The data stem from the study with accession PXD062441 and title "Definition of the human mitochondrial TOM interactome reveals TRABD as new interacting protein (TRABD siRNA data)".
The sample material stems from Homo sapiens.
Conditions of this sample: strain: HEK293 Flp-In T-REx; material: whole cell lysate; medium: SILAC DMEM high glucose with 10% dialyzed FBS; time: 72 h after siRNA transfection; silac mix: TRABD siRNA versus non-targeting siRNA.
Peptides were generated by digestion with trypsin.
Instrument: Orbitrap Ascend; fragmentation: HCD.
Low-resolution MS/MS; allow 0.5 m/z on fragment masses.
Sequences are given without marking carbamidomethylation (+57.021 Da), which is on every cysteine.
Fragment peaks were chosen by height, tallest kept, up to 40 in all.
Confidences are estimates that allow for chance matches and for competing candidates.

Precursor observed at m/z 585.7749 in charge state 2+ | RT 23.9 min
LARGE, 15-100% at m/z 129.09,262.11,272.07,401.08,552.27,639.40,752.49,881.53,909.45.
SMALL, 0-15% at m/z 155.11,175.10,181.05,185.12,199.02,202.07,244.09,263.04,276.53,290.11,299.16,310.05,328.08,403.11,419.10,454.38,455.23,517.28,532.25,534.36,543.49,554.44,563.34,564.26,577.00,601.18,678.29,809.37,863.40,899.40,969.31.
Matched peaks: 185.12 = y1; 262.11 = a2; 272.07 = b2-H2O; 290.11 = b2; 299.16 = y2; 401.08 = b3-H2O; 419.10 = b3; 455.23 = y4; 532.25 = b4; 552.27 = y5; 577.00 = p-H2O 2+; 601.18 = b5-H2O; 639.40 = y6; 752.49 = y7; 863.40 = y8-H2O; 881.53 = y8; 969.31 = b9-NH3
Sequence: ECELSPGVNR(+10)
Assignment confidence: 0.99
PTMs: a heavy SILAC label on R10 | Theoretical neutral mass: 1169.5374 Da | Precursor error: -1.9 ppm | Share of listed intensity explained: 69% | Protein: Serrate RNA effector molecule homolog (SRRT, Q9BXP5) | Taxon: Homo sapiens | Neutral mass: 1169.535 Da | Order not fixed by the main ion series: E1-C2, G7-V8